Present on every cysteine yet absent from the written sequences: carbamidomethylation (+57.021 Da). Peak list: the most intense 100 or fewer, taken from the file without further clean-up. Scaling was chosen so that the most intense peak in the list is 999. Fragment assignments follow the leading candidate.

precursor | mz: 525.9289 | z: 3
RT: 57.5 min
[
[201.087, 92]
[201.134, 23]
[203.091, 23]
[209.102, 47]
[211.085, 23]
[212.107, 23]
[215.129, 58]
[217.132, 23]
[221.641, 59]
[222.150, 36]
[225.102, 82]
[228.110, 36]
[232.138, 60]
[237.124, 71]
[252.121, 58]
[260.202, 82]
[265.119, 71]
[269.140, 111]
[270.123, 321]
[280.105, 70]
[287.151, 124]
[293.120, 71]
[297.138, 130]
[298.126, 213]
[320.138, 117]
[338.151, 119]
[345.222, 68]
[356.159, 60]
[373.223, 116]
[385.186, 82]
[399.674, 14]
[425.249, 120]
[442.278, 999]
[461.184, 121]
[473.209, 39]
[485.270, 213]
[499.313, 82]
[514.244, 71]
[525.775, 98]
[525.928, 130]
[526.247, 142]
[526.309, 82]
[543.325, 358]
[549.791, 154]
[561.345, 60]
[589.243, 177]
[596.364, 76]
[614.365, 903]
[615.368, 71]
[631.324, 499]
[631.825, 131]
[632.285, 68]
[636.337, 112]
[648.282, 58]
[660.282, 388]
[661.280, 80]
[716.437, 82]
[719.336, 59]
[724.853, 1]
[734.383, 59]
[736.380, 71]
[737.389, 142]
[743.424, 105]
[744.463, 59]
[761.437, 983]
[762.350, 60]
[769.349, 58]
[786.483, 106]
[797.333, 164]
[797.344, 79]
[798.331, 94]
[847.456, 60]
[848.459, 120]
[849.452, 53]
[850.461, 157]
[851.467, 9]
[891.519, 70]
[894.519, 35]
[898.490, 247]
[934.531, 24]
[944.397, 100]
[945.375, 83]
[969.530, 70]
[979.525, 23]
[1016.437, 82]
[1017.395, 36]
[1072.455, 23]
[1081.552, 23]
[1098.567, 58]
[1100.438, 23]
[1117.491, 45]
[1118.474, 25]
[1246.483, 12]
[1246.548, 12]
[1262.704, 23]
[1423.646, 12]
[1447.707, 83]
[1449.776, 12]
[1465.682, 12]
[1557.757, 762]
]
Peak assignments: y2 (232.138) | y3 (345.222) | y4 (442.278) | y4 2+ (221.641) | y5 (543.325) | y6 (614.365) | y7 (761.437) | y8 (898.490) | y9 (969.530) | y9 2+ (485.270) | y10 (1098.567) | y10 2+ (549.791) | y11 2+ (631.324) | y12 (1447.707) | y4-NH3 (425.249) | y6-H2O (596.364) | y7-H2O (743.424) | y10-NH3 (1081.552) | b2-H2O (297.138) | b3-NH3 (461.184) | b4-H2O (589.243) | b5-H2O (660.282) | b6-H2O (797.333) | b7-H2O (944.397) | b7-NH3 (945.375) | b8-NH3 (1016.437) | b9-NH3 (1117.491) | a2 (287.151) | precursor 3+ (525.928) | internal EA (201.087) | internal AH (209.102) | y6 isotope (615.368) | y11 2+ isotope (631.825) | b5-H2O isotope (661.280) | b6-H2O isotope (798.331)
Peptide: QWYEAHFATPLGR
Estimated probability: 99%
Not ruled out: none
Modifications: none; Chemical formula: C74H102N20O19; Precursor error: +1.2 ppm; Bonds covered: 11 of 12; Measured neutral mass: 1574.765 Da; Stretches of unproven order: G12-R13

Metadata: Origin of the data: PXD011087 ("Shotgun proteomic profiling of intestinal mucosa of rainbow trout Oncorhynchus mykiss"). Species of origin: Oncorhynchus mykiss. Proteins were proteolysed with trypsin. MS instrument: TripleTOF 5600.